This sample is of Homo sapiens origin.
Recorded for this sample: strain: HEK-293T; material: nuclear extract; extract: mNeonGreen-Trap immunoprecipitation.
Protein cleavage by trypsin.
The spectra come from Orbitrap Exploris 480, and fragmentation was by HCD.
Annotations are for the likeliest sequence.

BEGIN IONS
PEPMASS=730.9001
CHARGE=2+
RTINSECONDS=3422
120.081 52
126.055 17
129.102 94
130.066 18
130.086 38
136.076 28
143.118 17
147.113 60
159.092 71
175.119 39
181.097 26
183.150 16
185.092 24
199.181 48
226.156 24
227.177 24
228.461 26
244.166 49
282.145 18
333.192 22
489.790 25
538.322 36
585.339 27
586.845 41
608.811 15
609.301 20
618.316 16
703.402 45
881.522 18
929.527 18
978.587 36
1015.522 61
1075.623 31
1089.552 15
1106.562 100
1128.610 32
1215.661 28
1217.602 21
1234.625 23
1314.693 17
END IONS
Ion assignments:
y1+ +K	147.113
y2+ +W	333.192
y8+	1106.562
y9+ +Q	1234.625
b2+ +IL	227.177
b8+	1015.522
b9+ +L	1128.610
b10+ +W	1314.693
y1-H2O+	129.102
y1-NH3+	130.086
y8-NH3+	1089.552
y9-NH3+	1217.602
y9-H2O++	608.811
y9-NH3++	609.301
a2+	199.181
Y immonium	136.076
W immonium	159.092
Proposed peptide: ILQPERYDLWK (0.99)
PTMs: none; Chemical formula: C69H105N17O18; Calculated mass: 1459.7823 Da; Intensity explained: 52%; Bonds covered: 5 of 10; Source protein: Lysine-specific demethylase 4D (KDM4D, Q6B0I6); Species: Homo sapiens